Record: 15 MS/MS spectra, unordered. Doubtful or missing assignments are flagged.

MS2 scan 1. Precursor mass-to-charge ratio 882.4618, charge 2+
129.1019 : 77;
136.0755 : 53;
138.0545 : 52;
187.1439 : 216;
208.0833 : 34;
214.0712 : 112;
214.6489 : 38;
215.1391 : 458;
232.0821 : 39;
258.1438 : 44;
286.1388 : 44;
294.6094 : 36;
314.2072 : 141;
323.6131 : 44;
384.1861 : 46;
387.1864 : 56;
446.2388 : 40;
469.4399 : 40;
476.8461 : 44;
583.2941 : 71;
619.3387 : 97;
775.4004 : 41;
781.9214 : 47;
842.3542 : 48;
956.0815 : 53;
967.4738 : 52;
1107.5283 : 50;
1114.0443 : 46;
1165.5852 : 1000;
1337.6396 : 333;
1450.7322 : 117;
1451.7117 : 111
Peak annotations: 619.3387 -> y6 | 967.4738 -> y9 | 1165.5852 -> y11 | 583.2941 -> y11^2 | 1337.6396 -> y12 | 1450.7322 -> y13 | 775.4004 -> y14^2 | 215.1391 -> b2 | 314.2072 -> b3 | 129.1019 -> y1-18 | 187.1439 -> a2 | 258.1438 -> LD(cam)-28 internal | 286.1388 -> LD(cam) internal | 384.1861 -> PTNA internal | 136.0755 -> immonium Y
Best candidate: TLVLD(cam)PTNAYASQSVK (confidence 40%); else anything else (confidence 60%)

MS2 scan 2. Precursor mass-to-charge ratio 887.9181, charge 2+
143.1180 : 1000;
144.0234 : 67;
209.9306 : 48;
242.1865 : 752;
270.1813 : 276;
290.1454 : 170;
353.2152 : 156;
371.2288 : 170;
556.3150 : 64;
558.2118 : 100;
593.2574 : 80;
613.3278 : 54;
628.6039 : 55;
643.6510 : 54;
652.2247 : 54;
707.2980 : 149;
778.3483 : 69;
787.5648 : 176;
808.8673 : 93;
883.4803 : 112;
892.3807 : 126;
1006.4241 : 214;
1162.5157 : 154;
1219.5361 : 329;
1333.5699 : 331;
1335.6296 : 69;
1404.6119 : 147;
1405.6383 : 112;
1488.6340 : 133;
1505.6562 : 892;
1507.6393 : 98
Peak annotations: 290.1454 -> y2 | 593.2574 -> y5 | 707.2980 -> y6 | 892.3807 -> y8 | 1006.4241 -> y9 | 1162.5157 -> y11 | 1219.5361 -> y12 | 1333.5699 -> y13 | 1404.6119 -> y14 | 1505.6562 -> y15 | 270.1813 -> b2 | 371.2288 -> b3 | 556.3150 -> b5 | 613.3278 -> b6 | 883.4803 -> b9 | 1488.6340 -> y15-17 | 353.2152 -> b3-18 | 143.1180 -> a1 | 242.1865 -> a2
Best candidate: (cam)-IVTANGGVNNANTSDDR (confidence 65%); else anything else (confidence 35%)

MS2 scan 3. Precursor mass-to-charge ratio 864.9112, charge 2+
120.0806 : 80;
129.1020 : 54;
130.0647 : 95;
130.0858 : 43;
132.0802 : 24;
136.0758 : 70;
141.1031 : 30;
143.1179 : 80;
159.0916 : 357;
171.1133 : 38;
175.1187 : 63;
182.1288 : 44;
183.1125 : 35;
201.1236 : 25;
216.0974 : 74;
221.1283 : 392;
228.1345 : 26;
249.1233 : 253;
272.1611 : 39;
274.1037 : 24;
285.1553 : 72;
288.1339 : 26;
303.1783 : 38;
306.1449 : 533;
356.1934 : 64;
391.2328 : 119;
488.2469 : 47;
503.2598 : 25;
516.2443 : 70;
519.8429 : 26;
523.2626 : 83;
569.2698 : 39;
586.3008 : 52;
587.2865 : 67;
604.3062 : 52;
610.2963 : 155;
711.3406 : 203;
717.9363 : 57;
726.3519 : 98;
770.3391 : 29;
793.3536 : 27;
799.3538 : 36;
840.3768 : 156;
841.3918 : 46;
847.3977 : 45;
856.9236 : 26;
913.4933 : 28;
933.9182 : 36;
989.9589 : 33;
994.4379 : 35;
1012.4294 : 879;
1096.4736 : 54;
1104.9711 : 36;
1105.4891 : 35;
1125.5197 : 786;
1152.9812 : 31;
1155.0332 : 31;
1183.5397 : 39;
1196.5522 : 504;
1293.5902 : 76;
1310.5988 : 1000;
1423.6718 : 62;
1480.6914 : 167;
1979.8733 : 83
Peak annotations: 175.1187 -> y1 | 303.1783 -> y2 | 523.2626 -> y4 | 610.2963 -> y5 | 711.3406 -> y6 | 840.3768 -> y7 | 1012.4294 -> y8 | 1125.5197 -> y9 | 1196.5522 -> y10 | 1310.5988 -> y11 | 1423.6718 -> y12 | 1480.6914 -> y13 | 249.1233 -> b2 | 306.1449 -> b3 | 604.3062 -> b6 | 288.1339 -> b3-18 | 516.2443 -> b5-17 | 586.3008 -> b6-18 | 587.2865 -> b6-17 | 221.1283 -> a2 | 143.1179 -> GI-28 internal | 171.1133 -> GI internal | 228.1345 -> IN internal | 285.1553 -> GIN internal | 356.1934 -> GINA internal | 120.0806 -> immonium F | 136.0758 -> immonium Y
Best candidate: TFGINALD(cam)ETSGYQR (confidence 90%)
Explained intensity: 75%

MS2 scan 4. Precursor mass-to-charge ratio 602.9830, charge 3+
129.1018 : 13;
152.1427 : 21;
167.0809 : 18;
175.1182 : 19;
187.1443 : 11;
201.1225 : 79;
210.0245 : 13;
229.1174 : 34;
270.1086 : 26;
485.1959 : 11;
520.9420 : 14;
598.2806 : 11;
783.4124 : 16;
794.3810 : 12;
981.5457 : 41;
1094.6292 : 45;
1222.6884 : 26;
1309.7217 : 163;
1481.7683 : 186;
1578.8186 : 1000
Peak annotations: 175.1182 -> y1 | 783.4124 -> y6 | 981.5457 -> y8 | 1094.6292 -> y9 | 1222.6884 -> y10 | 1309.7217 -> y11 | 1481.7683 -> y12 | 1578.8186 -> y13 | 229.1174 -> b2 | 201.1225 -> a2 | 270.1086 -> PD(cam) internal | 485.1959 -> PD(cam)SQ internal | 598.2806 -> PD(cam)SQI internal
Best candidate: VEPD(cam)SQIVVPERPER (confidence 85%); else anything else (confidence 15%)
Explained intensity: 94%

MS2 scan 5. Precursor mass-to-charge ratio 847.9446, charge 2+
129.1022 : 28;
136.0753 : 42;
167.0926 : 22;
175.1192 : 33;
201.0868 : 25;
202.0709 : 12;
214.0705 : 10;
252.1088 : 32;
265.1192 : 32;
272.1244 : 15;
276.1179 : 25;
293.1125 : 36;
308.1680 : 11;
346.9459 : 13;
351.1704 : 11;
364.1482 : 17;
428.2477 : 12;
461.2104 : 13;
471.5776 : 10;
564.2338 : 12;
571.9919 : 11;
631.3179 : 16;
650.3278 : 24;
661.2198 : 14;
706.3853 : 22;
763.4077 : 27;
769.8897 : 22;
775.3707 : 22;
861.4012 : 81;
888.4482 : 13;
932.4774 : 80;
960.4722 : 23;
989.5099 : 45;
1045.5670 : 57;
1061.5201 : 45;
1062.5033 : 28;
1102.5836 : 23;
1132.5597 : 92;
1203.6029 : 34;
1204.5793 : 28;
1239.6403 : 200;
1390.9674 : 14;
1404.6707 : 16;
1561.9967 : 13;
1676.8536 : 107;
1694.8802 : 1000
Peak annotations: 175.1192 -> y1 | 775.3707 -> y6 | 888.4482 -> y7 | 989.5099 -> y8 | 1102.5836 -> y9 | 1239.6403 -> y10 | 769.8897 -> y13^2 | 706.3853 -> b7 | 1203.6029 -> b11-17 | 1404.6707 -> b13-17 | 129.1022 -> a2 | 1694.8802 -> precursor
Best candidate: VGEGIHLTLNE(cam)NSVR (confidence 40%); else VGEGIH(cam)LTLNENSVR (confidence 30%); else anything else (confidence 30%)
Too few site-determining ions to place the modification firmly.

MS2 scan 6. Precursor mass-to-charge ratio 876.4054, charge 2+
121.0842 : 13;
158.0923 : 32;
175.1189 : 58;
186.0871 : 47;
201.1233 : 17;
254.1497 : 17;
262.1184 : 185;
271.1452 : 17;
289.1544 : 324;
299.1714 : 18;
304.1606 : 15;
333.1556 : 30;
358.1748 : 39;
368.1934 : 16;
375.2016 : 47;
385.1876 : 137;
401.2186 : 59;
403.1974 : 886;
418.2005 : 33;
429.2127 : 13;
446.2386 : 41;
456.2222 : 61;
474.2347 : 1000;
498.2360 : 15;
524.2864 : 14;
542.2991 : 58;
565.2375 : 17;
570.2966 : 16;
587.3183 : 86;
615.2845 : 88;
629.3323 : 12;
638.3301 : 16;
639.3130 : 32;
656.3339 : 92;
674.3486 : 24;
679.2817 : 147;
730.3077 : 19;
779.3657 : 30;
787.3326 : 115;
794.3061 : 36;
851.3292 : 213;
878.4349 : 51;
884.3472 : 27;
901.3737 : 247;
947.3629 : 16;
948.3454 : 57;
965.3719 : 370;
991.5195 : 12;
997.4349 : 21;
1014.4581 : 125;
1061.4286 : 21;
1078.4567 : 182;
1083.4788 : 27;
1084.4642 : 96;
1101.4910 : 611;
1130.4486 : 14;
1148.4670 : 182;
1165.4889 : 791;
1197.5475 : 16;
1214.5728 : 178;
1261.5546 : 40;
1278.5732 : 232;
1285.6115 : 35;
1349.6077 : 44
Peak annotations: 175.1189 -> y1 | 304.1606 -> y2 | 418.2005 -> y3 | 565.2375 -> y4 | 679.2817 -> y5 | 794.3061 -> y6 | 851.3292 -> y7 | 965.3719 -> y8 | 1078.4567 -> y9 | 1165.4889 -> y10 | 1278.5732 -> y11 | 1349.6077 -> y12 | 289.1544 -> b2 | 403.1974 -> b3 | 474.2347 -> b4 | 587.3183 -> b5 | 674.3486 -> b6 | 158.0923 -> y1-17 | 615.2845 -> y5-64 | 730.3077 -> y6-64 | 787.3326 -> y7-64 | 901.3737 -> y8-64 | 947.3629 -> y8-18 | 948.3454 -> y8-17 | 1014.4581 -> y9-64 | 1061.4286 -> y9-17 | 1101.4910 -> y10-64 | 1148.4670 -> y10-17 | 1214.5728 -> y11-64 | 1261.5546 -> y11-17 | 1285.6115 -> y12-64 | 271.1452 -> b2-18 | 385.1876 -> b3-18 | 456.2222 -> b4-18 | 570.2966 -> b5-17 | 656.3339 -> b6-18 | 375.2016 -> a3 | 446.2386 -> a4 | 186.0871 -> NA internal | 201.1233 -> IS internal | 262.1184 -> FN internal | 299.1714 -> NAI internal | 333.1556 -> FNA internal
Best candidate: (fo)-IFNAISLNGDNM(ox)NER (confidence 85%); else anything else (confidence 15%)
Explained intensity: 92%

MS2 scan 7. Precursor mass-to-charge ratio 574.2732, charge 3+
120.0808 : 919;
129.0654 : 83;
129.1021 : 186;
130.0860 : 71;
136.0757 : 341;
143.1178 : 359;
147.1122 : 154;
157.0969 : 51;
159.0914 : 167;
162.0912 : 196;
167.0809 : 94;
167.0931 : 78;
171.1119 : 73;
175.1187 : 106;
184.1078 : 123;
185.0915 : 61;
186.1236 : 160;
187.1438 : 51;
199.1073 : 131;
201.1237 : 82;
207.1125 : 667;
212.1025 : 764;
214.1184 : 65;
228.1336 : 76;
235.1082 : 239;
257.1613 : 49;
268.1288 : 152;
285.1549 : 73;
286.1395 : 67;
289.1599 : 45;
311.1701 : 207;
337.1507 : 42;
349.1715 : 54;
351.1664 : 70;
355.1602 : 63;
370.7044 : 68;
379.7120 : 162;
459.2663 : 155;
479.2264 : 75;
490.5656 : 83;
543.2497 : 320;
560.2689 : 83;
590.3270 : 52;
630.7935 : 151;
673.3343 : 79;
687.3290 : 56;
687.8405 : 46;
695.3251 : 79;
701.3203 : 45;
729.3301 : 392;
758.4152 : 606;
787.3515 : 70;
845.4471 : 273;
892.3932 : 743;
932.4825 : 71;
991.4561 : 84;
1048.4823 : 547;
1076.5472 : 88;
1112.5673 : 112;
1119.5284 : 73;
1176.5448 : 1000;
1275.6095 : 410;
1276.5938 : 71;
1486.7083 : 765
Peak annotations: 147.1122 -> y1 | 349.1715 -> y3 | 543.2497 -> y4 | 729.3301 -> y5 | 892.3932 -> y6 | 991.4561 -> y7 | 1048.4823 -> y8 | 1119.5284 -> y9 | 560.2689 -> y9^2 | 1176.5448 -> y10 | 1275.6095 -> y11 | 695.3251 -> y12^2 | 1486.7083 -> y13 | 235.1082 -> b2 | 673.3343 -> b7 | 129.1021 -> y1-18 | 130.0860 -> y1-17 | 207.1125 -> a2 | 129.0654 -> GA internal | 157.0969 -> VG internal | 167.0809 -> SP-18 internal | 184.1078 -> PN-28 internal | 185.0915 -> SP internal | 186.1236 -> NV-28 internal | 212.1025 -> PN internal | 214.1184 -> NV internal | 228.1336 -> VGA internal | 285.1549 -> VGAG internal | 311.1701 -> PNV internal | 120.0808 -> immonium F | 136.0757 -> immonium Y | 159.0914 -> immonium W
Best candidate: FSPNVGAGVYWH(cam)SDK (confidence 70%); else anything else (confidence 30%)

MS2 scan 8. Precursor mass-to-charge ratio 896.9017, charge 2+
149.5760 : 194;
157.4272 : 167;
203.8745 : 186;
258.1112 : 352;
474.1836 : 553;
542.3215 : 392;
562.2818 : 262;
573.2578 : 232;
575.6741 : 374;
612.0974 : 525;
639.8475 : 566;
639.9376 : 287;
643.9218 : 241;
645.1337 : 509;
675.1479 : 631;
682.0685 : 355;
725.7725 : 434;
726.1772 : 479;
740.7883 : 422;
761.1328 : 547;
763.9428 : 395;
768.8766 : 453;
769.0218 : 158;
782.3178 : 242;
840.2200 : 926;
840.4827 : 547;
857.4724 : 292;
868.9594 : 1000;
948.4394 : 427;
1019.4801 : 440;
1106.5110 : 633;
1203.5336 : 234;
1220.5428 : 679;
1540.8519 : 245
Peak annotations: 562.2818 -> y5 | 948.4394 -> y9 | 1019.4801 -> y10 | 1106.5110 -> y11 | 1220.5428 -> y12 | 474.1836 -> b4 | 573.2578 -> b5 | 1203.5336 -> y12-17
Best candidate: SEQEVNSASNANAGTE(cam)K (confidence 35%); else anything else (confidence 65%)

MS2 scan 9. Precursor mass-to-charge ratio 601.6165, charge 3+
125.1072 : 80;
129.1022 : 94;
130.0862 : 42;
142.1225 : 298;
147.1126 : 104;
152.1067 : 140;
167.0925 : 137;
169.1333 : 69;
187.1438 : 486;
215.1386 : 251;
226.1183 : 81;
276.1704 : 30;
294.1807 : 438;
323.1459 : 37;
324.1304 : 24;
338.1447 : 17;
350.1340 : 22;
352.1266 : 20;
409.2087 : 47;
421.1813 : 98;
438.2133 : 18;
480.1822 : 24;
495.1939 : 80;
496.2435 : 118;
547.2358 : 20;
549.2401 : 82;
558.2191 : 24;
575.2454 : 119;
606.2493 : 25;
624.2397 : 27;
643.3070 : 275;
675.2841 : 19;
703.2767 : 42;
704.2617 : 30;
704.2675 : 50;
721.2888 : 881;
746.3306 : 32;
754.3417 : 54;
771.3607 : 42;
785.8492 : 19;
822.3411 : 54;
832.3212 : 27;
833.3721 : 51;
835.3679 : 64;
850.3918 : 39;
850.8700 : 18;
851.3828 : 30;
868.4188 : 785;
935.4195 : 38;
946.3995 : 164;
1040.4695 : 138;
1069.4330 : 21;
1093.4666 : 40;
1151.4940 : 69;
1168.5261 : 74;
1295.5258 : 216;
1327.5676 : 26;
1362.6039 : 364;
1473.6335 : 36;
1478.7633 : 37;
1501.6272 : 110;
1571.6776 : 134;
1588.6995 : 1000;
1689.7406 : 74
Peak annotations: 147.1126 -> y1 | 294.1807 -> y2 | 409.2087 -> y3 | 496.2435 -> y4 | 643.3070 -> y5 | 771.3607 -> y6 | 868.4188 -> y7 | 1040.4695 -> y9 | 1168.5261 -> y10 | 1362.6039 -> y11 | 746.3306 -> y12^2 | 1588.6995 -> y13 | 1689.7406 -> y14 | 215.1386 -> b2 | 935.4195 -> b8 | 129.1022 -> y1-18 | 130.0862 -> y1-17 | 276.1704 -> y2-18 | 754.3417 -> y6-17 | 1151.4940 -> y10-17 | 1473.6335 -> y12-18 | 1571.6776 -> y13-17 | 785.8492 -> y13-18^2 | 187.1438 -> a2 | 226.1183 -> PQ internal | 323.1459 -> H(cam)Q internal | 324.1304 -> EH(cam) internal | 350.1340 -> FSD internal | 421.1813 -> PEH(cam) internal | 495.1939 -> H(cam)QGD internal | 549.2401 -> PEH(cam)Q internal | 575.2454 -> PQFSD internal | 721.2888 -> PEH(cam)QGD internal
Best candidate: LTPEH(cam)QGDPQFSDFK (confidence 50%); else LTPE(cam)HQGDPQFSDFK (confidence 25%); else anything else (confidence 25%)
Too few site-determining ions to place the modification firmly.

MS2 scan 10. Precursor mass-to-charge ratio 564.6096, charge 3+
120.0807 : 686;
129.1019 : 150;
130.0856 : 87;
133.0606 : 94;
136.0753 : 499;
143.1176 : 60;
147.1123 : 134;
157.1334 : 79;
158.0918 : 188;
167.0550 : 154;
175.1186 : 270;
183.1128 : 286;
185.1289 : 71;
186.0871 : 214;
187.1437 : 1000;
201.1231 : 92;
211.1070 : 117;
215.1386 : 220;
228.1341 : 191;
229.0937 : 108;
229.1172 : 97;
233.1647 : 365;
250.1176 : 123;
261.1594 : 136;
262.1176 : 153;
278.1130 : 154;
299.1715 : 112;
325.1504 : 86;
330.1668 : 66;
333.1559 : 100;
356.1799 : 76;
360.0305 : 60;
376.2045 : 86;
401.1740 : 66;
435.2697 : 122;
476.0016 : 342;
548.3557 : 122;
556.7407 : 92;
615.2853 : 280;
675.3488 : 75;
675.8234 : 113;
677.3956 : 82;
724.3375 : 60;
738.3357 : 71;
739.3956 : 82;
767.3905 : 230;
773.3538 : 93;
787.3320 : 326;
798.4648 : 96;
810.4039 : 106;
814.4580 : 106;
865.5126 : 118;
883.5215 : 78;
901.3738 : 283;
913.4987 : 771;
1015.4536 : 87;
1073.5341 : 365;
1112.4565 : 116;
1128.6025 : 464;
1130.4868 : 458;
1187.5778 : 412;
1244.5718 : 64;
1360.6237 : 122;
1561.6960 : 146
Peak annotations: 175.1186 -> y1 | 435.2697 -> y3 | 548.3557 -> y4 | 677.3956 -> y5 | 814.4580 -> y6 | 1073.5341 -> y9 | 1187.5778 -> y10 | 675.8234 -> y11^2 | 228.1341 -> b2 | 158.0918 -> y1-17 | 724.3375 -> y12-17^2 | 1561.6960 -> y13-17 | 211.1070 -> b2-17 | 325.1504 -> b3-17 | 120.0807 -> immonium F | 136.0753 -> immonium Y
Best candidate: LNNYNSGS(fo)HEIFLR (confidence 45%); else LNNYNS(fo)GSHEIFLR (confidence 40%)
Too few site-determining ions to place the modification firmly.

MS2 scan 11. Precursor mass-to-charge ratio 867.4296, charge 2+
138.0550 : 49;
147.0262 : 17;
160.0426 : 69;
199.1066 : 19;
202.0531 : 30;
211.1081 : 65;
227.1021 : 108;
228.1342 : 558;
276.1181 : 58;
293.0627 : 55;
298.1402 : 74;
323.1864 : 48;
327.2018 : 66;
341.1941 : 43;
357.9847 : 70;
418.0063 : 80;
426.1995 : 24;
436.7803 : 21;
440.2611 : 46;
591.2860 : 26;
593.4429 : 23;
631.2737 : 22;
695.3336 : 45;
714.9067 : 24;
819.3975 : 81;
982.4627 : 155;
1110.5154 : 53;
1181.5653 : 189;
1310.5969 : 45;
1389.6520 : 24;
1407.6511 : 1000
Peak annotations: 341.1941 -> y2 | 440.2611 -> y3 | 819.3975 -> y6 | 982.4627 -> y7 | 1110.5154 -> y8 | 1181.5653 -> y9 | 591.2860 -> y9^2 | 1310.5969 -> y10 | 1407.6511 -> y11 | 228.1342 -> b2 | 327.2018 -> b3 | 1389.6520 -> y11-18 | 211.1081 -> b2-17 | 199.1066 -> PE-28 internal | 227.1021 -> PE internal | 298.1402 -> PEA internal | 426.1995 -> PEAQ internal
Best candidate: LNVPEAQYYTDVH(cam)K (confidence 75%); else anything else (confidence 25%)

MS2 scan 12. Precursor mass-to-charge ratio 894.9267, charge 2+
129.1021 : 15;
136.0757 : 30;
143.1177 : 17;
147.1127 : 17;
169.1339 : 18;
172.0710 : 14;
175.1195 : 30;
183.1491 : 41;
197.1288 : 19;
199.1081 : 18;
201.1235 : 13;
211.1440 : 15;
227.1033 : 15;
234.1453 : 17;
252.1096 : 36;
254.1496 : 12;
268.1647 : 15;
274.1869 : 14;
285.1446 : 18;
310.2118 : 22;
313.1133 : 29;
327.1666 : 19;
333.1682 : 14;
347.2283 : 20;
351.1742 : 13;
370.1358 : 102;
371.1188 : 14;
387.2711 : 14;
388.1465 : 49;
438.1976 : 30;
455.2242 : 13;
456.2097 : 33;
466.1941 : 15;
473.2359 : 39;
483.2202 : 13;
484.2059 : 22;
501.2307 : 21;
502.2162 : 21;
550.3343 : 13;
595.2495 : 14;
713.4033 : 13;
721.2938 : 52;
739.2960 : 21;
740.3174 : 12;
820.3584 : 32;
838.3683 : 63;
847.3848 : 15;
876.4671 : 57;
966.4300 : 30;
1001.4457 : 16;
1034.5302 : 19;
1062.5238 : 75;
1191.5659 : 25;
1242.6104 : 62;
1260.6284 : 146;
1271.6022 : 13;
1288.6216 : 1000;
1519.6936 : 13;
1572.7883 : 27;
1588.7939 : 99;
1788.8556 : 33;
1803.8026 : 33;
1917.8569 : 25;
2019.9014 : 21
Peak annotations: 175.1195 -> y1 | 274.1869 -> y2 | 387.2711 -> y3 | 550.3343 -> y4 | 713.4033 -> y5 | 876.4671 -> y6 | 1062.5238 -> y8 | 1191.5659 -> y9 | 1288.6216 -> y10 | 1572.7883 -> y13 | 388.1465 -> b4 | 501.2307 -> b5 | 1271.6022 -> y10-17 | 313.1133 -> b3-18 | 370.1358 -> b4-18 | 371.1188 -> b4-17 | 483.2202 -> b5-18 | 484.2059 -> b5-17 | 473.2359 -> a5 | 1788.8556 -> precursor | 172.0710 -> NG internal | 183.1491 -> LP-28 internal | 199.1081 -> PE-28 internal | 211.1440 -> LP internal | 227.1033 -> PE internal | 268.1647 -> GLP internal | 739.2960 -> PEGT(fo)YY internal | 136.0757 -> immonium Y
Best candidate: ESNGLPEGT(fo)YYYIVR (confidence 85%); else anything else (confidence 15%)
Explained intensity: 63%

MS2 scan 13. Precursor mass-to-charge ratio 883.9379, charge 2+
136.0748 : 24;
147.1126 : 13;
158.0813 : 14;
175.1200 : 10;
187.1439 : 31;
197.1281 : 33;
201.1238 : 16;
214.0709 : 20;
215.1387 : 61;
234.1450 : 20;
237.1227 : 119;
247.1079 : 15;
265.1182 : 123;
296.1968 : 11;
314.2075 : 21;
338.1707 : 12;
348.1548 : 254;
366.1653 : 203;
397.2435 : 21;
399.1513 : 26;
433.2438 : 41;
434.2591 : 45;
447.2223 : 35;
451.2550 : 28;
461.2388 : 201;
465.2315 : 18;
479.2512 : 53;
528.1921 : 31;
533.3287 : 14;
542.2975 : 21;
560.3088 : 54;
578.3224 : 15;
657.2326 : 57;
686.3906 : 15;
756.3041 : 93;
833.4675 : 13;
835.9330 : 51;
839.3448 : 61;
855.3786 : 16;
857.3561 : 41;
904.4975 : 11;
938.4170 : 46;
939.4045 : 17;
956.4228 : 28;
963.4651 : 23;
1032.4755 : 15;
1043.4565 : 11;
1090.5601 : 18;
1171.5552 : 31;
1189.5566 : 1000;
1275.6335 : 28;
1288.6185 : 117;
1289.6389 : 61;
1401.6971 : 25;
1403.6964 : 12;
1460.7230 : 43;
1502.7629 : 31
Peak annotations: 147.1126 -> y1 | 234.1450 -> y2 | 434.2591 -> y4 | 533.3287 -> y5 | 963.4651 -> y8 | 1189.5566 -> y10 | 1288.6185 -> y11 | 1401.6971 -> y12 | 1502.7629 -> y13 | 265.1182 -> b2 | 366.1653 -> b3 | 479.2512 -> b4 | 578.3224 -> b5 | 1171.5552 -> y10-18 | 247.1079 -> b2-18 | 348.1548 -> b3-18 | 461.2388 -> b4-18 | 560.3088 -> b5-18 | 237.1227 -> a2 | 338.1707 -> a3 | 451.2550 -> a4 | 187.1439 -> TI-28 internal | 197.1281 -> VP internal | 201.1238 -> VT internal | 215.1387 -> TI internal | 296.1968 -> TIV-18 internal | 314.2075 -> TIV internal | 399.1513 -> PED(cam) internal | 528.1921 -> PED(cam)E internal | 657.2326 -> PED(cam)EE internal | 756.3041 -> PED(cam)EEV internal | 136.0748 -> immonium Y
Best candidate: TYTIVPED(cam)EEVTVSK (confidence 30%); else TYTIVPEDEE(cam)VTVSK (confidence 20%); else TYTIVPEDE(cam)EVTVSK (confidence 20%); else anything else (confidence 30%)
Too few site-determining ions to place the modification firmly.

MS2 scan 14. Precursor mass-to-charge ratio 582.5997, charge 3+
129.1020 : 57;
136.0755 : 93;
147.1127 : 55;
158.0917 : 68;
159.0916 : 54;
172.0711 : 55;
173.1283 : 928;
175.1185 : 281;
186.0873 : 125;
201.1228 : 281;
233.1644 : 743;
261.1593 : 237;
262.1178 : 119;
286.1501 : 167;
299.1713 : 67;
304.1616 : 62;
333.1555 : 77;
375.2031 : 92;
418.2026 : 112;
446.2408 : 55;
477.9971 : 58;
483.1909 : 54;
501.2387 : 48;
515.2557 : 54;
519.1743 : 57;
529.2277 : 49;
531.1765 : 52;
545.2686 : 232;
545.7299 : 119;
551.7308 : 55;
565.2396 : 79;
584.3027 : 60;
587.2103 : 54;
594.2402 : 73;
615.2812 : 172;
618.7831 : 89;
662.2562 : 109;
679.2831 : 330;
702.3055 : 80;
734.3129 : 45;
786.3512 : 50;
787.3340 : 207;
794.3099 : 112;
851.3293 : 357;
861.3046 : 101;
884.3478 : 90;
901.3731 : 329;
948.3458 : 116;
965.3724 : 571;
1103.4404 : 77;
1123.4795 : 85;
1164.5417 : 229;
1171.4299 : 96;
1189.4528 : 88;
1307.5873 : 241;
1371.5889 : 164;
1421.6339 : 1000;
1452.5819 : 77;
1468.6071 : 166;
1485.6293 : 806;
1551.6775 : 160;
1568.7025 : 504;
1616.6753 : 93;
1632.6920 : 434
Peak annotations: no ion series assigned
Best candidate: unassigned

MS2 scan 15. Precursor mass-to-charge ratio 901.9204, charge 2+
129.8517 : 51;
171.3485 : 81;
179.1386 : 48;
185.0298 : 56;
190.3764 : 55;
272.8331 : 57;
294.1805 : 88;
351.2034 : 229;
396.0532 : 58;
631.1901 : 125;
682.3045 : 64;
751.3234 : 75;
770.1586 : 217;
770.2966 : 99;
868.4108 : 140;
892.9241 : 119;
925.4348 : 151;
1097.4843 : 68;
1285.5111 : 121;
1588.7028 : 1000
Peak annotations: 294.1805 -> y2 | 925.4348 -> y7 | 1097.4843 -> y9 | 1588.7028 -> y13 | 892.9241 -> precursor-18^2
Best candidate: LTPEHQGDPQFSD(cam)FK (confidence 15%); else LTPEHQGD(cam)PQFSDFK (confidence 15%); else anything else (confidence 70%)
Too few site-determining ions to place the modification firmly.

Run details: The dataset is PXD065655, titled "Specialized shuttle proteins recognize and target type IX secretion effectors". Sampled organism(s): Flavobacterium johnsoniae. Peptides were generated by digestion with trypsin. Which instrument? Q Exactive Plus. Where isotope peaks gave a fragment's charge, it was converted to its singly charged m/z.